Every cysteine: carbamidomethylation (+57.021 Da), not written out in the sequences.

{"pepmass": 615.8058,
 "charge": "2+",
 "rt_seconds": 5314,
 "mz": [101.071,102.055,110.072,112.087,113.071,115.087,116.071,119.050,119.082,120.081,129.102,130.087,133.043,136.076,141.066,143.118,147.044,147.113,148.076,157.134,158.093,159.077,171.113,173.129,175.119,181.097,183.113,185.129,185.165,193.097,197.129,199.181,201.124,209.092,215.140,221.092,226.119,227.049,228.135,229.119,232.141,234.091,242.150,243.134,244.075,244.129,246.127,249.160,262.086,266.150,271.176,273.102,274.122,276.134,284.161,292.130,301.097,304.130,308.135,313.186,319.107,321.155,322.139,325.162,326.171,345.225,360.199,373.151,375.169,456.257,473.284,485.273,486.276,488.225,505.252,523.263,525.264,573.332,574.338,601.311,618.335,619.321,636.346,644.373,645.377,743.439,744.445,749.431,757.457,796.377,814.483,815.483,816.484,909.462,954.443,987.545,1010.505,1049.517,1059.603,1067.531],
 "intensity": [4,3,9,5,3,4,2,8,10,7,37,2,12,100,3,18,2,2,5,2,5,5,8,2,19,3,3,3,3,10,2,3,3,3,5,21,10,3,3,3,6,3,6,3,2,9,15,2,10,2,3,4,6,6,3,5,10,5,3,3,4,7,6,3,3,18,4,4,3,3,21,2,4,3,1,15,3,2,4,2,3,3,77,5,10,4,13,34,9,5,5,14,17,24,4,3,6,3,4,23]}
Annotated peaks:
mz,ion
345.23,y3
473.28,y4
636.35,y5
749.43,y6
909.46,y7
1010.51,y8
1067.53,y9
221.09,b2
322.14,b3
271.18,y2-NH3
456.26,y4-NH3
619.32,y5-NH3
1049.52,y9-H2O
525.26,y9-H2O++
304.13,b3-H2O
193.10,a2
141.07,int(GT-H2O)
159.08,int(GT)
234.09,int(TC-CO)
244.08,int(TC-H2O)
246.13,int(CI-CO)
262.09,int(TC)
274.12,int(CI)
292.13,int(YQ)
301.10,int(GTC-H2O)
319.11,int(GTC)
375.17,int(TCI)
505.25,int(YQGR)
101.07,imm. Q
112.09,imm. R-NH3
133.04,imm. C(cam)
136.08,imm. Y
ID: YGTCIYQGRL - 99%
Modifications: only the fixed ones | Molecular formula: C54H83N15O16S | Monoisotopic mass: 1229.5863 Da | Mass error: +8.7 ppm | Measured neutral mass: 1229.597 Da

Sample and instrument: Organism: Homo sapiens. Sample conditions: method: Q Exactive, nanoUPLC C18, data-dependent MS/MS; material: archaeological dental calculus; extract: FASP tryptic peptides. MS/MS fragmentation: HCD.